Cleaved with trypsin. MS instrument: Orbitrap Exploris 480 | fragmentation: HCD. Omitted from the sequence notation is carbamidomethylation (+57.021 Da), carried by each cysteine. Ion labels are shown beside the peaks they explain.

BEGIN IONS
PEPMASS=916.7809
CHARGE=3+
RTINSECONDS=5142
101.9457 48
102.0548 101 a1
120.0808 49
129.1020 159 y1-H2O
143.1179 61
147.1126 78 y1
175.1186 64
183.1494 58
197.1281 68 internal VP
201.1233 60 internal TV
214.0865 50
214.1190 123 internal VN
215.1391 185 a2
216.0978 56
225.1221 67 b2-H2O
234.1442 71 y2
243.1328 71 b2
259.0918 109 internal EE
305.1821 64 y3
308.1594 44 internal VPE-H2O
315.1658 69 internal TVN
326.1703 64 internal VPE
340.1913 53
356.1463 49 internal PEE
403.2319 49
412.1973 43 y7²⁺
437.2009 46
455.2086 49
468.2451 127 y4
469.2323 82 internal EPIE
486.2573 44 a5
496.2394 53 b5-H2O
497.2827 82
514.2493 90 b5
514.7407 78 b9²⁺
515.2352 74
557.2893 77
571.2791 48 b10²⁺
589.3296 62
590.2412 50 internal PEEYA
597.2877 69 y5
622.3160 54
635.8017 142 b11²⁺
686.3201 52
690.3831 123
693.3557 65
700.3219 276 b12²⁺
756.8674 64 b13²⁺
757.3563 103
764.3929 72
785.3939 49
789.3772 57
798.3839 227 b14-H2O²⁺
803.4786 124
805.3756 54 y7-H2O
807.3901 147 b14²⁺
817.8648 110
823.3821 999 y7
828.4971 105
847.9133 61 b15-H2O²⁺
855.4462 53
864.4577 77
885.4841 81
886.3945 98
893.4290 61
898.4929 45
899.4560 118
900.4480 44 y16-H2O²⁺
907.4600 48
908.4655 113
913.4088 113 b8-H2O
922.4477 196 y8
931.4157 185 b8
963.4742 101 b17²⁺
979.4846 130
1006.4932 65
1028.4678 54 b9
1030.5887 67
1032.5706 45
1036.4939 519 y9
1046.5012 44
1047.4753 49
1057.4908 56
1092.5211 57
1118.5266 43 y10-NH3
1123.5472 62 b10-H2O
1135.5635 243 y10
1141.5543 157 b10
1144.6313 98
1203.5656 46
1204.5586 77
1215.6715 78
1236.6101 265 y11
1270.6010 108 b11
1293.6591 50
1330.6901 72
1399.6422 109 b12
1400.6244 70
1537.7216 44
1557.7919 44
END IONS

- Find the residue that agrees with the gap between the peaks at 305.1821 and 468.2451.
  Gap of 163.0630 observed, consistent with residue mass 163.0633 for tyrosine (Y).

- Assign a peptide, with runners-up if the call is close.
  1. EIDGVKCEPIEELTVNVPEEYASK - confident

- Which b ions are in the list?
  b2, b5, b8, b9, b10, b11, b12, b13, b14 and b17.

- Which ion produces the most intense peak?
  Identity of m/z 823.3821: y7 - the last 7 residues (PEEYASK), charge 1+.